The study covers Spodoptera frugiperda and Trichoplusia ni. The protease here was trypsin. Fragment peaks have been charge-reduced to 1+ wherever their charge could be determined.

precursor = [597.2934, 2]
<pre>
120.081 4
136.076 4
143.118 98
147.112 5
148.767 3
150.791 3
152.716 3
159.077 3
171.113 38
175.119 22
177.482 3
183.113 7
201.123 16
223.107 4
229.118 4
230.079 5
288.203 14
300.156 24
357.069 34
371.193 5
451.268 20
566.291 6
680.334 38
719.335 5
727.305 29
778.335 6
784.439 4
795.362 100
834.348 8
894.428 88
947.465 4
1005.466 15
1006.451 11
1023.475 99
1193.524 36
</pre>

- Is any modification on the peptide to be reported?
  No modifications to list.

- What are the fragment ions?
  175.119 y1, 288.203 y2, 451.268 y3, 566.291 y4, 680.334 y5, 795.362 y6, 894.428 y7, 1023.475 y8, 171.113 b2, 300.156 b3, 778.335 y6-NH3, 1005.466 y8-H2O, 1006.451 y8-NH3, 143.118 a2, 201.123 EV-CO internal, 229.118 EV internal, 230.079 DN internal, 136.076 Y immonium

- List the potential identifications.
  GIEVDNDYIR
Estimated probability: 0.99
Alternative assignments: nothing close